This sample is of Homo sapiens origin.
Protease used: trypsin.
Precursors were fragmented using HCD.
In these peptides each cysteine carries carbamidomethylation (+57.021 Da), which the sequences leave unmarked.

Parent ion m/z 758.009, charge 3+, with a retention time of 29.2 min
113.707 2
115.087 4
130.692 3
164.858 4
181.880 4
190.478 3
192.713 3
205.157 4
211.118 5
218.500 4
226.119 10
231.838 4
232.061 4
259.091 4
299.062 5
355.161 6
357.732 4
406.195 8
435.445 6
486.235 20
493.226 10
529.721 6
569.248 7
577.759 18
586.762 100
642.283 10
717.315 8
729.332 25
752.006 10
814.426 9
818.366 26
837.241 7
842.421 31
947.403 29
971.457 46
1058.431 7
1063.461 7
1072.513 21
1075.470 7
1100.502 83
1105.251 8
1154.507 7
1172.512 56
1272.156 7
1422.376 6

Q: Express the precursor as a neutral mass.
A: 2271.005 Da, which is the difference m/z − 1.00728 multiplied by 3.

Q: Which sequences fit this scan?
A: ARPMEGSLEEPQETSHSGSDK
Match probability: 0.99

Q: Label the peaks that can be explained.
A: 406.195 y4; 493.226 y5; 717.315 y7; 818.366 y8; 947.403 y9; 1075.470 y10; 1172.512 y11; 586.762 y11^2; 729.332 b7; 842.421 b8; 971.457 b9; 486.235 b9^2; 1100.502 b10; 1063.461 b20^2; 1058.431 y10-NH3; 529.721 y10-NH3^2; 1154.507 y11-H2O; 577.759 y11-H2O^2; 642.283 y12-H2O^2; 211.118 b2-NH3; 814.426 a8; 1072.513 a10; 752.006 parent-H2O^3; 226.119 int PQ; 259.091 int EE; 355.161 int EPQ

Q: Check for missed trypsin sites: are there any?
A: No missed sites.

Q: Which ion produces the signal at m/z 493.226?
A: m/z 493.226: y5, the last 5 residues (SGSDK), charge 1+.

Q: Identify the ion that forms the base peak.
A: m/z 586.762 = y11^2; the last 11 residues (PQETSHSGSDK), charge 2+.